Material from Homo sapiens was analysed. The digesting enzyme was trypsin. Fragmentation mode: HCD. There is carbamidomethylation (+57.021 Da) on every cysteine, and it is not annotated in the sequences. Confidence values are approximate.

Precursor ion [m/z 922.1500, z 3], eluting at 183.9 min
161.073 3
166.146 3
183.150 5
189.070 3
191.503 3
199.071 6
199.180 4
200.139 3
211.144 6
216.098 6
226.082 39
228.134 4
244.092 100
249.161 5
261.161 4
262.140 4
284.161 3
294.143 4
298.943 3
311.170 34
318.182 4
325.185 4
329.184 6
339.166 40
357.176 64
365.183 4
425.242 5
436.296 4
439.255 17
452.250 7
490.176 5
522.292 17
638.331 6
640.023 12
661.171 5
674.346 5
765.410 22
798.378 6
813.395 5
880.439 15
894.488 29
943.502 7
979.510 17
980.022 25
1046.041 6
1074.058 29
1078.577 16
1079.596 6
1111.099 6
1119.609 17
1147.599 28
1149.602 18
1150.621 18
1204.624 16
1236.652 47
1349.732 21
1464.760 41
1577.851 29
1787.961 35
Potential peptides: {"ENILFGMGNPLLDISAVVDKDFLDK picked at isotope +1": 0.90}
Modified residues: none | Formula: C125H199N29O39S | Monoisotopic mass: 2762.4201 Da | Matched intensity: 79% | Backbone bonds with an ion: 18 of 24 | Source protein: Adenosine kinase (ADK, P55263) | Location: 23-47 | Taxon: Homo sapiens | Observed mass: 2763.428 Da (M+1 peak)
Assignments:
161.07: int. GM-CO
183.15: int. PL-CO
189.07: int. GM
200.14: int. NI-CO
211.14: int. PL
216.10: a2
226.08: b2-H2O
228.13: int. NI
244.09: b2
261.16: int. LF
262.14: y2
318.18: int. LFG
325.19: int. NPL
329.18: a3
339.17: b3-H2O
357.18: b3
439.26: int. PLLD
452.25: b4-H2O
522.29: y4
674.35: b6
765.41: y6
880.44: y7
894.49: y16^2
979.51: y8
980.02: y18^2
1074.06: y20^2
1078.58: y9
1147.60: y21^2
1149.60: y10
1236.65: y11
1349.73: y12
1464.76: y13
1577.85: y14
1787.96: y16